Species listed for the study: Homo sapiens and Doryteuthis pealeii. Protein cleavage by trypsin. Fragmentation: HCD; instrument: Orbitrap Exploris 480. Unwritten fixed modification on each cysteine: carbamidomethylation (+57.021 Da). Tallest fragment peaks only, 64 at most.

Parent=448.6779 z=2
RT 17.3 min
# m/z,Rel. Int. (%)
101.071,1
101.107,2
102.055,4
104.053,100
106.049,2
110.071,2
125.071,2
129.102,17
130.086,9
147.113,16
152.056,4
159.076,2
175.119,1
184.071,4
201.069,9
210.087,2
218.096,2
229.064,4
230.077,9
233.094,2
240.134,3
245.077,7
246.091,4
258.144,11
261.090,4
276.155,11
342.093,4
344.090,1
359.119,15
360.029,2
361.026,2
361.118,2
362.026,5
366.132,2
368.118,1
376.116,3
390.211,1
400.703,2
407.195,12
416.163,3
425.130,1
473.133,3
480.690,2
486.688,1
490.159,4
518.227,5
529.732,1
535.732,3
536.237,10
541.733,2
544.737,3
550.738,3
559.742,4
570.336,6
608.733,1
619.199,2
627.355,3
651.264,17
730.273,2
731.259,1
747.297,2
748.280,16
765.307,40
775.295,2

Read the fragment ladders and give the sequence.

Precursor (2+) at m/z 448.6779: neutral mass 895.341 Da.

Beginning at water plus a proton (19.018), read the y ions from the C-terminus:
y1 147.113: +128.095 = K
y2 276.155: +129.042 = E
y3 407.195: +131.040 = M
y4 536.237: +129.042 = E
y5 651.264: +115.027 = D
y6 765.307: +114.043 = N
From the last y ion to the intact peptide (MH+): 131.04 = M

b series | from N-terminus | start H+ (1.007):
b2 246.091: +245.084 = possibly M + N (order not shown)
b3 361.118: +115.027 = D
b4 490.159: +129.041 = E
End of the b ladder to MH+ - H2O: 388.18 = a gap, left open

It matches MNDEMEK, which is 895.342 Da by calculation.

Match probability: 0.99
Fragment ions: y1 = 147.113; y2 = 276.155; y3 = 407.195; y4 = 536.237; y5 = 651.264; y6 = 765.307; b2 = 246.091; b3 = 361.118; b4 = 490.159; y1-H2O = 129.102; y1-NH3 = 130.086; y2-H2O = 258.144; y4-H2O = 518.227; y6-H2O = 747.297; y6-NH3 = 748.280; b2-NH3 = 229.064; b3-NH3 = 344.090; b4-NH3 = 473.133; a2 = 218.096; int. ND = 230.077; int. EM-CO = 233.094; int. DE = 245.077; int. EM = 261.090; int. NDE = 359.119; int. DEM = 376.116; K immonium = 101.107; E immonium = 102.055; M immonium = 104.053